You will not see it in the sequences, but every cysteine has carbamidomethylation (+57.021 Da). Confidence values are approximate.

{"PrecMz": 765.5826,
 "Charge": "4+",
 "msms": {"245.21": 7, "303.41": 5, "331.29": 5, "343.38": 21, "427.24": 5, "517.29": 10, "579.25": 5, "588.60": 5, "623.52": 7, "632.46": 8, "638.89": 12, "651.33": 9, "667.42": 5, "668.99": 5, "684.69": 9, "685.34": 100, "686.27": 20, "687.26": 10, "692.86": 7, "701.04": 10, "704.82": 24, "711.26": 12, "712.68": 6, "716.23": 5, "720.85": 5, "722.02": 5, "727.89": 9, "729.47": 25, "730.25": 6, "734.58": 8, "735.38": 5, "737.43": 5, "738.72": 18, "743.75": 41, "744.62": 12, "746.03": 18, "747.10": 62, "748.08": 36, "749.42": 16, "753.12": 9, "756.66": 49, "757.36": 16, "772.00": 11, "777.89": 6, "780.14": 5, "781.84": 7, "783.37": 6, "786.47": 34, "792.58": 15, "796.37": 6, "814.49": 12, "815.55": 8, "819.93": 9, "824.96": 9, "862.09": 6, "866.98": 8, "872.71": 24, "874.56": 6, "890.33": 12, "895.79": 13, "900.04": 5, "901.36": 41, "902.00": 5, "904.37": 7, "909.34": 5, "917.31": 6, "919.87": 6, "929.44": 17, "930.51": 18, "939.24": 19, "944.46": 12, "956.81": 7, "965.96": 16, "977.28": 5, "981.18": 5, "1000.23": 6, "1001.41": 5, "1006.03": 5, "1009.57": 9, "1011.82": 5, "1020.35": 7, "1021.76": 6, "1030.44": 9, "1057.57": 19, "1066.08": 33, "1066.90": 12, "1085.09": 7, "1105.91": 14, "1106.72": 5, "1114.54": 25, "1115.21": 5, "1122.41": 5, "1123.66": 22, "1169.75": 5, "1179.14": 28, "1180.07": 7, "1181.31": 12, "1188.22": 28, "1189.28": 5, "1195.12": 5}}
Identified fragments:
- 685.34: y7
- 901.36: y25^3
- 786.47: b14^2
- 1066.08: b19^2
- 1179.14: b21-18^2
- 1188.22: b21^2
- 872.71: y24^3
- 1123.66: b20^2
- 343.38: y7^2
- 686.27: y7 13C
- 939.24: y26^3
- 929.44: y9
- 965.96: b17^2
- 749.42: b20^3
- 792.58: b21^3
- 814.49: y8
- 711.26: b19^3
- 944.46: b9-17
- 517.29: y5
- 819.93: y22^3
- 824.96: b22^3
- 1030.44: b18^2
- 815.55: y8 13C
- 245.21: b2
- 331.29: y3
- 667.42: y7-18
- 427.24: b4-18
Best hit: EDISSADDKHEESKDEDEADEPAGEIAK (99%)
Mods: none; Calculated monoisotopic mass: 3058.3011 Da; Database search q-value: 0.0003; Protein match: Calnexin (KP509_17G045700, A0A8T2SXH7)

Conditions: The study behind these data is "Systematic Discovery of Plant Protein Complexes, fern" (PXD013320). Taxonomy: Ceratopteris richardii. Sample conditions: run type: fraction series; material: frond extract; extract: native extract, size exclusion chromatography. Protein digestion was performed with trypsin. Instrument for these spectra: Orbitrap Fusion. MS2 resolution: low (0.5 m/z tolerance).